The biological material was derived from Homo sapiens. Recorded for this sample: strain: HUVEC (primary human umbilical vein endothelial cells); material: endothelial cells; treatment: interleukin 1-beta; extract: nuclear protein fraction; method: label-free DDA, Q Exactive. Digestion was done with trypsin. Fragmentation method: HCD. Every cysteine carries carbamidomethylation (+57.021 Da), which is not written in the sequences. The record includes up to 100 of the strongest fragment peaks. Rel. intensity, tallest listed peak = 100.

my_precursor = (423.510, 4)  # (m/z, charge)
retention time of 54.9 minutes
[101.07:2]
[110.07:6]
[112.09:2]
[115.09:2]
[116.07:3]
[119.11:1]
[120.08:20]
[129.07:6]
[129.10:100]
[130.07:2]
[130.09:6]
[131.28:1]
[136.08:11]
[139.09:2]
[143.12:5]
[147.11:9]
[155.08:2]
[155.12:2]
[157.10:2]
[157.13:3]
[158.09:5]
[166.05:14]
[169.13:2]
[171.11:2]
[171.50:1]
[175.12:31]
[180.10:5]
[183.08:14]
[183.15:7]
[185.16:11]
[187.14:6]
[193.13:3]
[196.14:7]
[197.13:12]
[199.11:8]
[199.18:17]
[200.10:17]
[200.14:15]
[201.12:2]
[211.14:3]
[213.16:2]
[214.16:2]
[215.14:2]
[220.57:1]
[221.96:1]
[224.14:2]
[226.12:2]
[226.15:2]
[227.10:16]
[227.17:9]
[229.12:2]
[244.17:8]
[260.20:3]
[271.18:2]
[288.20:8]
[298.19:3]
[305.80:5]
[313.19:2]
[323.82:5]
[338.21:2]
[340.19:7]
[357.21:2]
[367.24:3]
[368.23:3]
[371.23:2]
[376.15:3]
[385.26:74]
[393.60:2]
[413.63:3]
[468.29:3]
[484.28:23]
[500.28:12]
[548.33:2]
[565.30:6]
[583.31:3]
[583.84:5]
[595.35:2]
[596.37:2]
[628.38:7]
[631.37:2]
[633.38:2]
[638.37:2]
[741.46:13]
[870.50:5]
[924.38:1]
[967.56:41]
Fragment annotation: 175.12: y1, 288.20: y2, 385.26: y3, 193.13: y3²⁺, 500.28: y4, 628.38: y5, 741.46: y6, 371.23: y6²⁺, 870.50: y7, 967.56: y8, 484.28: y8²⁺, 548.33: y9²⁺, 583.84: y10²⁺, 633.38: y11²⁺, 200.10: b2, 313.19: b3, 158.09: y1-NH3, 271.18: y2-NH3, 367.24: y3-H2O, 368.23: y3-NH3, 183.08: b2-NH3, 143.12: int VA-CO, 171.11: int VA, 183.15: int PI-CO, 185.16: int LV-CO, 199.11: int PE-CO, 199.18: int IL-CO, 200.14: int AK, 211.14: int PI, 213.16: int LV, 226.15: int KP, 227.10: int PE, 227.17: int IL, 340.19: int PEL, 357.21: int LKD, 583.31: int PELKD, 101.07: Q immonium, 112.09: R-NH3 immonium
Matches:
1) AQILVAKPELKDPIR: almost certain
Chemical formula: C77H135N21O21
Intensity explained: 57%
From protein: Chromobox protein homolog 2 (CBX2, Q14781)
Protein positions: 147-161
Protein's organism: Homo sapiens
Neutral mass: 1690.011 Da